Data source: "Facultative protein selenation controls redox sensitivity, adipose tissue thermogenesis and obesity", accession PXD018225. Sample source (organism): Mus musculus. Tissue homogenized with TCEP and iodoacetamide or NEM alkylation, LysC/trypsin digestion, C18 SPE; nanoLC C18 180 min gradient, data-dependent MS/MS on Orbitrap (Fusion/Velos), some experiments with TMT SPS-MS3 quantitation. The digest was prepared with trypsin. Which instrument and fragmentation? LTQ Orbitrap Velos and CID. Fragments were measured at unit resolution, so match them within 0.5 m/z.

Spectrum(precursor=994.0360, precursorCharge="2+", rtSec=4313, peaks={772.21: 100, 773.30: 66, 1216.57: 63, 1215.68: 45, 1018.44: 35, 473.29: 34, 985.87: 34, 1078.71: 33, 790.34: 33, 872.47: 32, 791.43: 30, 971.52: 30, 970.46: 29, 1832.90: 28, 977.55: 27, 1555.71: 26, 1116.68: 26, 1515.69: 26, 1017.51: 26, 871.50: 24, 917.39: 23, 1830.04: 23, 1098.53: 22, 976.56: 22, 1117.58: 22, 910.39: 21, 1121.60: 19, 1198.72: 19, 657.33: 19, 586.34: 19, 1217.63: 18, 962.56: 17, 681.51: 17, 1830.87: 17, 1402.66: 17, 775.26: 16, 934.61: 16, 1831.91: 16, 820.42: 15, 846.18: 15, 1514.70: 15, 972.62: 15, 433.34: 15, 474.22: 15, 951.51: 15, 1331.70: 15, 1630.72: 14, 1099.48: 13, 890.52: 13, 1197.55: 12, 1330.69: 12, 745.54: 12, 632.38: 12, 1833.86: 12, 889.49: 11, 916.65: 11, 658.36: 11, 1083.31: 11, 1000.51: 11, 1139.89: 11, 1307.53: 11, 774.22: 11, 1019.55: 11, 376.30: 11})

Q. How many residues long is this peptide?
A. Number of residues: 13.

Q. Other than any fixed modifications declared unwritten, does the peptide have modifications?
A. Yes. Present: a TMT 6/10/11-plex tag on the N-terminus, N-ethylmaleimide on C10 and a TMT 6/10/11-plex tag on K13.

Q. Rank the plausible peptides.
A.
1. (tmt)-QDLADVVQVC(nem)EGK(tmt) - 99%

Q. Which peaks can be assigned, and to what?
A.
772.21: b5+
1215.68: y8+
473.29: b2+
985.87: p-NH3++
790.34: y4+
872.47: y5-NH3+
970.46: b7+
1116.68: y7+
1017.51: y6+
871.50: b6+
1098.53: b8+
1117.58: y7+ iso1
1198.72: y8-NH3+
657.33: b4+
586.34: b3+
1514.70: y11+
433.34: y2+
1099.48: b8+ iso1
1197.55: b9+ or y8-H2O+
1330.69: y9+
889.49: y5+
1000.51: y6-NH3+
376.30: y1+

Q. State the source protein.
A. Cytoplasmic dynein 1 heavy chain 1 (Dync1h1, Q9JHU4), residues 4427 to 4439.

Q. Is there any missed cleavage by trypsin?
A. No site was missed.

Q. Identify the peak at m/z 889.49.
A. mz=889.49; ion=y5+; description=the last 5 residues (VCEGK), charge 1+